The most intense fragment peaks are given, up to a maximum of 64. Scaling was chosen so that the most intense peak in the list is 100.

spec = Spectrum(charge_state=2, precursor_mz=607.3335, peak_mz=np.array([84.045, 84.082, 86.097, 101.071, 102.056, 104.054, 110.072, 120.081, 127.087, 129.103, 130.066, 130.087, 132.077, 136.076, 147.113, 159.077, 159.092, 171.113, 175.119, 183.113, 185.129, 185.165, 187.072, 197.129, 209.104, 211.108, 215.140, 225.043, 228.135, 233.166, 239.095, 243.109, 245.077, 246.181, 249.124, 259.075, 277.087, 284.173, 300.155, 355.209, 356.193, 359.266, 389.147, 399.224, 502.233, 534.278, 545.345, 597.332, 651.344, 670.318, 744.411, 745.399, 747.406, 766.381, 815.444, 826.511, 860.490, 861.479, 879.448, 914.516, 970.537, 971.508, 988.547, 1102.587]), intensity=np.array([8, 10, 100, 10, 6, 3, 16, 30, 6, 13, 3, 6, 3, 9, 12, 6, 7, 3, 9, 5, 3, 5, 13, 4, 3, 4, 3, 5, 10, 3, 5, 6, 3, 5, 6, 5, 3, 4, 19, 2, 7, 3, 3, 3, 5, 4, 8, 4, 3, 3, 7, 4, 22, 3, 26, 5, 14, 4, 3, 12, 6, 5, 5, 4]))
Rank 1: DALVAFLEAHK - confident
Calculated mass: 1212.6503 Da; Mass error: +1.8 ppm; Cleavages seen: 8 of 10; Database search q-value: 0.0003; Source protein: Histidine--tRNA ligase (hisS, A0A7H8UED9); Species: Enterobacter cloacae
Fragment ions: 84.05 immonium E-H2O; 84.08 immonium K-NH3; 86.10 immonium L/I; 102.06 immonium E; 110.07 immonium H; 120.08 immonium F; 129.10 y1-H2O; 130.09 y1-NH3; 147.11 y1; 159.08 a2; 171.11 internal VA; 185.13 internal AL; 187.07 b2; 209.10 internal AH; 284.17 y2; 300.16 b3; 355.21 y3; 399.22 b4; 534.28 b10++; 597.33 y5; 744.41 y6; 815.44 y7; 914.52 y8

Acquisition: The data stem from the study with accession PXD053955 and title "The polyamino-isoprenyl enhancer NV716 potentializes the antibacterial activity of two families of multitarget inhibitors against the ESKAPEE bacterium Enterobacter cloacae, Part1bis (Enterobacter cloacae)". The analysed material came from Enterobacter cloacae. Recorded for this sample: strain: ATCC 23355; material: cell lysate; extract: streptavidin enrichment of click-labelled proteins. Enzyme: trypsin. Instrument: Q Exactive Plus. Where isotope peaks gave a fragment's charge, it was converted to its singly charged m/z.